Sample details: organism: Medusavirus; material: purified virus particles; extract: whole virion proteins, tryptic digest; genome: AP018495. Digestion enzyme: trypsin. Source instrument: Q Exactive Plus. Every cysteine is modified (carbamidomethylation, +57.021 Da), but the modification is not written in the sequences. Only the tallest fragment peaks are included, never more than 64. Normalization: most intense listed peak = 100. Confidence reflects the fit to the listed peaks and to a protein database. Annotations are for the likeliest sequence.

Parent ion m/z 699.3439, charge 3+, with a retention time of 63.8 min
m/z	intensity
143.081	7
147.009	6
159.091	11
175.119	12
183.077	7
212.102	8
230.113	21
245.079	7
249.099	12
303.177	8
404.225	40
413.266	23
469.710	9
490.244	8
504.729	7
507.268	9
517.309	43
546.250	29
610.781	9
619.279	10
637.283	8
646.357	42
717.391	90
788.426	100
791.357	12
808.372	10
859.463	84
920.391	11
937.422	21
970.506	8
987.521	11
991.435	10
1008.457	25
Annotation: y1 175.119, y2 303.177, y3 404.225, y4 517.309, y5 646.357, y6 717.391, y7 788.426, y8 859.463, y9 987.521, b4 507.268, b6 808.372, b7 937.422, b8 1008.457, b8++ 504.729, b10++ 619.279, b2-NH3 249.099, b4-NH3 490.244, b7-NH3 920.391, b8-NH3 991.435, b9-H2O++ 546.250, AA internal 143.081, TQ-H2O internal 212.102, TQ internal 230.113, DE internal 245.079, imm W 159.091
What it could be:
#1 QHLQWDEATQAAAELTQR [0.99]
Calculated monoisotopic mass: 2095.0083 Da
Error: +0.8 ppm
Bond coverage: 13 of 17
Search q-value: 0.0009
Stretches of unproven order: Q1-Q4, W5-D6